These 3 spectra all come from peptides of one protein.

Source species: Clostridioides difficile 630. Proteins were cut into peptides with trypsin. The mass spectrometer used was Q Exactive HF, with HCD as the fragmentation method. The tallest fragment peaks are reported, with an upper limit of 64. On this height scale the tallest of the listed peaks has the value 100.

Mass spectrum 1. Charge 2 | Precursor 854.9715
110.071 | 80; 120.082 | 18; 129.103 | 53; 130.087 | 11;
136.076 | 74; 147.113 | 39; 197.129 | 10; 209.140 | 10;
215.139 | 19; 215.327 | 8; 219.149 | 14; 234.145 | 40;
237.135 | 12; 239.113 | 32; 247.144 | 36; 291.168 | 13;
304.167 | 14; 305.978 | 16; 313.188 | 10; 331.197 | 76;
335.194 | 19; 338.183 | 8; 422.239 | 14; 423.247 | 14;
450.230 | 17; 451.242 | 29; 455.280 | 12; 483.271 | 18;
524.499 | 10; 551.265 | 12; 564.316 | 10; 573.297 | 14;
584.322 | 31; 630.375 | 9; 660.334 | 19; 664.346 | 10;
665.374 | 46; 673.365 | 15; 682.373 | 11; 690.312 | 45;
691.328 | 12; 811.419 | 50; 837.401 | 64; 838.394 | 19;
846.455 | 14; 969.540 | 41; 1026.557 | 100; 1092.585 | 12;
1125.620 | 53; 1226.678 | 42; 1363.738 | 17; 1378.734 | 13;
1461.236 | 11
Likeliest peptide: FVVHTVGPIVSGGQPSK (99%)
Peak labels: 110.07 imm H, 120.08 imm F, 129.10 y1-H2O, 130.09 y1-NH3, 147.11 y1, 209.14 internal-VH-CO, 219.15 a2, 234.15 y2, 237.14 internal-VH, 239.11 internal-HT, 247.14 b2, 313.19 y3-H2O, 331.20 y3, 338.18 internal-VHT, 455.28 a4, 483.27 b4, 573.30 y6, 584.32 b5, 660.33 y7, 665.37 b6-H2O, 673.37 y14-H2O++, 682.37 y14++, 846.46 p-NH3++, 969.54 y10, 1026.56 y11, 1125.62 y12, 1226.68 y13, 1363.74 y14, 1378.73 b14

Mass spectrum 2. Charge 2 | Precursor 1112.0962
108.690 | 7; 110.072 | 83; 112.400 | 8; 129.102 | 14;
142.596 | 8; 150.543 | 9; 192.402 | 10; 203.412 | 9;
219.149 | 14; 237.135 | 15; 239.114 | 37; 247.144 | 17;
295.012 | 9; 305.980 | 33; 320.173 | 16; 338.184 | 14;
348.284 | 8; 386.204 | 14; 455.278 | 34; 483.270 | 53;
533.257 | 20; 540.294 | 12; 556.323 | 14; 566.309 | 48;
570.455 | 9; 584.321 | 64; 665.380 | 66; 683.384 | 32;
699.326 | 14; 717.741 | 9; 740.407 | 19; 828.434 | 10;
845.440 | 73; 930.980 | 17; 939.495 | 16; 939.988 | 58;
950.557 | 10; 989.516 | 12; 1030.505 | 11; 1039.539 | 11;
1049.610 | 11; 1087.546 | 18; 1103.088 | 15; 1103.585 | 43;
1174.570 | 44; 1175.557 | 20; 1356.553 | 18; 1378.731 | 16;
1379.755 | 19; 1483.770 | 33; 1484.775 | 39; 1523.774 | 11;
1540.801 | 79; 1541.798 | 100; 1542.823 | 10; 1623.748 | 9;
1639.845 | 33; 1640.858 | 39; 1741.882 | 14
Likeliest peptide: FVVHTVGPIVSGGQPSKEQEK (99%)
Peak labels: 110.07 imm H, 129.10 y1-H2O, 219.15 a2, 237.14 internal-VH, 239.11 internal-HT, 247.14 b2, 320.17 internal-VHT-H2O, 338.18 internal-VHT, 386.20 y3-H2O, 455.28 a4, 483.27 b4, 533.26 y4, 556.32 a5, 566.31 b5-H2O, 584.32 b5, 665.38 b6-H2O, 683.38 b6, 699.33 internal-PSKEQE, 740.41 b7, 845.44 y7, 930.98 y18-NH3++, 939.50 y18++, 950.56 b9, 1030.51 y9, 1049.61 b10, 1087.55 y10, 1103.09 p-H2O++, 1103.59 p-NH3++, 1174.57 y11, 1378.73 b14, 1483.77 y14, 1484.78 y14 isotope, 1523.77 y15-NH3, 1540.80 y15, 1541.80 y15 isotope, 1639.85 y16, 1640.86 y16 isotope

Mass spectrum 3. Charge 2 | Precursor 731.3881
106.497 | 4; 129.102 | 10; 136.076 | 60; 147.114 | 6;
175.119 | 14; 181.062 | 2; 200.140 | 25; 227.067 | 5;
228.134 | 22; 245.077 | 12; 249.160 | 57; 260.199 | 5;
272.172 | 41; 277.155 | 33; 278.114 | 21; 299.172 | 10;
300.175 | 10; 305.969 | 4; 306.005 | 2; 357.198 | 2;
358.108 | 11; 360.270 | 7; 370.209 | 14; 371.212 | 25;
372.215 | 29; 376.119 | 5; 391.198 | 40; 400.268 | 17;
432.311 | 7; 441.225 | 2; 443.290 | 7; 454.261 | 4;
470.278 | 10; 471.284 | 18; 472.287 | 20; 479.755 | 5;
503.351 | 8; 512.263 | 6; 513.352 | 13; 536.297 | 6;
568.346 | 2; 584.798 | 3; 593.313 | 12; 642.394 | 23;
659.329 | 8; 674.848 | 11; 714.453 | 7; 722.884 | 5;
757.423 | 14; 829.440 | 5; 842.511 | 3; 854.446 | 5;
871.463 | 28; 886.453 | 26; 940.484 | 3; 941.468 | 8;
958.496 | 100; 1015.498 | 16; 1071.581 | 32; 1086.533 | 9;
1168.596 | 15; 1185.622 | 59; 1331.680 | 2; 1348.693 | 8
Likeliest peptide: IYNLSNDEIKPR (99%)
Peak labels: 136.08 imm Y, 175.12 y1, 200.14 internal-NL-CO, 227.07 internal-DE-H2O, 228.13 internal-NL, 245.08 internal-DE, 249.16 a2, 272.17 y2, 277.16 b2, 278.11 internal-YN, 370.21 y6-H2O++, 391.20 b3, 400.27 y3, 479.76 y8++, 513.35 y4, 536.30 y9++, 584.80 y10-NH3++, 593.31 y10++, 642.39 y5, 674.85 y11++, 722.88 p-NH3++, 757.42 y6, 854.45 y7-NH3, 871.46 y7, 940.48 y8-H2O, 941.47 y8-NH3, 958.50 y8, 1071.58 y9, 1168.60 y10-NH3, 1185.62 y10, 1348.69 y11

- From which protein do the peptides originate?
  Protein-ADP-ribose hydrolase (CD630_08650, Q18A61).

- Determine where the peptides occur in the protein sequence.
  IYNLSNDEIKPR (47-58), FVVHTVGPIVSGGQPSK (185-201), FVVHTVGPIVSGGQPSKEQEK (185-205).

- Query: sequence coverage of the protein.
  They cover 33 of 284 residues (12%).